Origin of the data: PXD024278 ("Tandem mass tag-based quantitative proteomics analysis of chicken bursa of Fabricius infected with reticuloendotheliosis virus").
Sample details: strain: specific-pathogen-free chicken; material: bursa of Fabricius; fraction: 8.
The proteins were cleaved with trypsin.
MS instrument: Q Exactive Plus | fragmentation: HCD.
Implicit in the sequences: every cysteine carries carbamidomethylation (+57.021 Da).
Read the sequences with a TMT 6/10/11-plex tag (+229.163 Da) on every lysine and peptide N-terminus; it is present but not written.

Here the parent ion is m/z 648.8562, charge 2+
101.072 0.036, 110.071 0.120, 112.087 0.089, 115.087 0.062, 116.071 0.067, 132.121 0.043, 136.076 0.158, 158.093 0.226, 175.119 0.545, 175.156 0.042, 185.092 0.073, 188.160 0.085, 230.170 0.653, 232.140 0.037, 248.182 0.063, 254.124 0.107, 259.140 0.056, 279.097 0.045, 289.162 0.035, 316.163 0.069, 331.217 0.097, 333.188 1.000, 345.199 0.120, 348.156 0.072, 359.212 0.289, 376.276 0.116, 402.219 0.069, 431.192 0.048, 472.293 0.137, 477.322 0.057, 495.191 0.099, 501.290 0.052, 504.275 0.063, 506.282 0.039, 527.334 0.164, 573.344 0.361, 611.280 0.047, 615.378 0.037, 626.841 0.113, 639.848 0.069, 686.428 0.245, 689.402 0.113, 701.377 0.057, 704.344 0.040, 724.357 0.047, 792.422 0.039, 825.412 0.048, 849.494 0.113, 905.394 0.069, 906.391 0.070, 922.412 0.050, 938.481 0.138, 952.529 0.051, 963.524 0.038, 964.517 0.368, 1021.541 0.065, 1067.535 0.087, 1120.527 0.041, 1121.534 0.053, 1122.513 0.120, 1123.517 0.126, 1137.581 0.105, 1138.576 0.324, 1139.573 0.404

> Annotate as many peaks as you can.
y(1) 175.12, y(3) 333.19, y(5) 611.28, y(6) 724.36, y(7) 825.41, b(1) 359.21, b(2) 472.29, b(3) 573.34, b(4) 686.43, b(5) 849.49, b(6) 964.52, b(7) 1021.54, y(1)-NH3 158.09, y(2)-NH3 259.14, y(3)-NH3 316.16, y(4)-NH3 431.19, a(1) 331.22, p-H2O^2 639.85, YD internal 279.10, immonium R-NH3 112.09, immonium Y 136.08, whole tag 230.17

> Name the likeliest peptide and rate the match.
ELTLYDGTR, probability 0.99

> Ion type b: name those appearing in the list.
b1, b2, b3, b4, b5, b6 and b7.